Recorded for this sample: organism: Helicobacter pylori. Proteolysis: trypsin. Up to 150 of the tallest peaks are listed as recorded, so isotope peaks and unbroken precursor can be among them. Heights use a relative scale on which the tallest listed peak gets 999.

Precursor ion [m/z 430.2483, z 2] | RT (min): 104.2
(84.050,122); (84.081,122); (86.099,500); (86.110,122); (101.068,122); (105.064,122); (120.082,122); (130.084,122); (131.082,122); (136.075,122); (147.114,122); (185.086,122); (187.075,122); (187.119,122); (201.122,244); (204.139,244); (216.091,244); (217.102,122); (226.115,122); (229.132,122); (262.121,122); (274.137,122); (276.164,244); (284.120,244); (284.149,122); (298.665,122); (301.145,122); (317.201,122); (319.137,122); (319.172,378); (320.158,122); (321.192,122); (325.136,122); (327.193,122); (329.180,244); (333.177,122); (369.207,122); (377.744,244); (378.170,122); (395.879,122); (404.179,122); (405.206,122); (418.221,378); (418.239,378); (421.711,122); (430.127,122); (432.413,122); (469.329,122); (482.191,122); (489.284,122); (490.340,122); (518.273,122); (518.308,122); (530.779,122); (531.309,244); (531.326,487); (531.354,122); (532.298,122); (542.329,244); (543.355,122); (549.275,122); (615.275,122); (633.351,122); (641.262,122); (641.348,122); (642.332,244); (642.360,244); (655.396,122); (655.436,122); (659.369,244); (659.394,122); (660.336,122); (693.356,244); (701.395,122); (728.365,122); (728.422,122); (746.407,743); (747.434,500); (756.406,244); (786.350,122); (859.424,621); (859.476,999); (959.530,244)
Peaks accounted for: y1 +K (147.114) | y2 +D[+57.0215] (319.172) | y3 +V (418.221) | y4 +L (531.309) | y5 +Q (659.369) | y6 +S (746.407) | b2 +IS (201.122) | b3 +Q (329.180) | y1-17 (130.084) | y2-18 (301.145) | y5-18 (641.348) | y5-17 (642.332) | y5-18(2+) (321.192) | y6-18 (728.365) | p (859.476) | imm(K-17) (84.081) | imm(L/I) (86.099) | imm(Q) (101.068)
Best hit: ISQLVD[+57.0215]K
Assignment confidence: 75%
Competing matches: none found